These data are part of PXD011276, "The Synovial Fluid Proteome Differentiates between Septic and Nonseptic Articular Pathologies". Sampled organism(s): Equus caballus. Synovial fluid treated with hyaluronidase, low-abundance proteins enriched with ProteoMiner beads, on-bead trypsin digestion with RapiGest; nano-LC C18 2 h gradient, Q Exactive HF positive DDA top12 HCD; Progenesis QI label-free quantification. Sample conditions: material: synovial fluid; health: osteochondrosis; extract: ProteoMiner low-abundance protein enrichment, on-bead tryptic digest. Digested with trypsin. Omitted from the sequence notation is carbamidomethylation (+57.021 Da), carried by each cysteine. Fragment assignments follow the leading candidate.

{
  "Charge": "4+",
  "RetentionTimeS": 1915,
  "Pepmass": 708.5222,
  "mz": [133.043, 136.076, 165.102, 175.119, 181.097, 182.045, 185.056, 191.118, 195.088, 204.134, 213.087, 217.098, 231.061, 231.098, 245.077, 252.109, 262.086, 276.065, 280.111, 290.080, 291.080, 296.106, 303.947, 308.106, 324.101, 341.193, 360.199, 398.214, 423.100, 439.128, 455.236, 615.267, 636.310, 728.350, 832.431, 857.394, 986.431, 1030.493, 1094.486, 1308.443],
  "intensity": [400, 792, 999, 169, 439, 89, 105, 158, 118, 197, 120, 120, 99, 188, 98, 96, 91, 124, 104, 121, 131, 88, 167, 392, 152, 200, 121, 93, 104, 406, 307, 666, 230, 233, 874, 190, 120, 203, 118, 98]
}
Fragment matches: {"y2": 204.134, "y3": 341.193, "y4": 398.214, "y5": 455.236, "y6": 615.267, "y7": 728.350, "y8": 857.394, "y9": 986.431, "b2": 308.106, "a2": 280.111, "GGH internal": 252.109, "C(cam) immonium": 133.043}
Candidate: FCECDDRECIDDETEEICGGHGK (good)
Chemical formula: C110H167N33O47S4; Intensity explained: 32%; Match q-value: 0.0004; Measured neutral mass: 2830.060 Da